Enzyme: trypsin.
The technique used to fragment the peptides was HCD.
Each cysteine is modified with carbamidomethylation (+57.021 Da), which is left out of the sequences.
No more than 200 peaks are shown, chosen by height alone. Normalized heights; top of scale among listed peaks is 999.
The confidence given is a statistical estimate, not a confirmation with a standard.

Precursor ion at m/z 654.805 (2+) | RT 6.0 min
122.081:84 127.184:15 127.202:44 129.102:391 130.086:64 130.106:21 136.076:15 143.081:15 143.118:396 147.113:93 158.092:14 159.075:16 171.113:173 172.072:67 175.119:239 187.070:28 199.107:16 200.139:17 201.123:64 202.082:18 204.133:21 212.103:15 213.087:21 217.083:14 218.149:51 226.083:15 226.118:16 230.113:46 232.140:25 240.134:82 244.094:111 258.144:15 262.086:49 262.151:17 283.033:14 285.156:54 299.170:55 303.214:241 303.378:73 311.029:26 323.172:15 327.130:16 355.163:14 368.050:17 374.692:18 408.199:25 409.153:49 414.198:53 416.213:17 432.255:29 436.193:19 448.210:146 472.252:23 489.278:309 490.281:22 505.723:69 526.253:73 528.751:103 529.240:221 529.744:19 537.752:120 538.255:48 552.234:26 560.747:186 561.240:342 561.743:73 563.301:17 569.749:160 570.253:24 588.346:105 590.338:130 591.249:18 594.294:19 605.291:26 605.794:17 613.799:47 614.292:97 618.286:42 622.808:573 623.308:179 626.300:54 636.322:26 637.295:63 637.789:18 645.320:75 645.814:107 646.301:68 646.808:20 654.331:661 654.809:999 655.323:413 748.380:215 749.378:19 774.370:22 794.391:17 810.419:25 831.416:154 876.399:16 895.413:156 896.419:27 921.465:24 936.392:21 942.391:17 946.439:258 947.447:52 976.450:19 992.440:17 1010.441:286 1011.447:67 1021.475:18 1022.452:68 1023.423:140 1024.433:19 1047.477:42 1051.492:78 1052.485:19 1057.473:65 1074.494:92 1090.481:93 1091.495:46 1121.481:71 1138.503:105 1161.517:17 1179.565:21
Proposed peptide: GLQDM[Oxidation]CVGEKR
Estimated confidence: almost certain, 99%
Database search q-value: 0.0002
Neutral mass: 1307.595 Da
Explained peaks: [(175.119, "y1"), (303.214, "y2"), (432.255, "y3"), (489.278, "y4"), (588.346, "y5"), (748.380, "y6"), (374.692, "y6(2+)"), (895.413, "y7"), (448.210, "y7(2+)"), (1010.441, "y8"), (505.723, "y8(2+)"), (1138.503, "y9"), (569.749, "y9(2+)"), (626.300, "y10(2+)"), (171.113, "b2"), (299.170, "b3"), (414.198, "b4"), (158.092, "y1-NH3"), (472.252, "y4-NH3"), (831.416, "y7-CH4SO"), (416.213, "y7-CH4SO(2+)"), (946.439, "y8-CH4SO"), (1074.494, "y9-CH4SO"), (1121.481, "y9-NH3"), (537.752, "y9-CH4SO(2+)"), (560.747, "y9-H2O(2+)"), (594.294, "y10-CH4SO(2+)"), (143.118, "a2"), (622.808, "precursor-CH4SO(2+)"), (654.809, "precursor(2+)"), (159.075, "internal GE-CO"), (187.070, "internal GE"), (240.134, "internal EK-H2O"), (244.094, "internal QD"), (258.144, "internal EK"), (490.281, "y4 iso1"), (538.255, "y9-CH4SO(2+) iso1"), (570.253, "y9(2+) iso1"), (623.308, "precursor-CH4SO(2+) iso1"), (749.378, "y6 iso1"), (896.419, "y7 iso1"), (947.447, "y8-CH4SO iso1"), (1011.447, "y8 iso1")]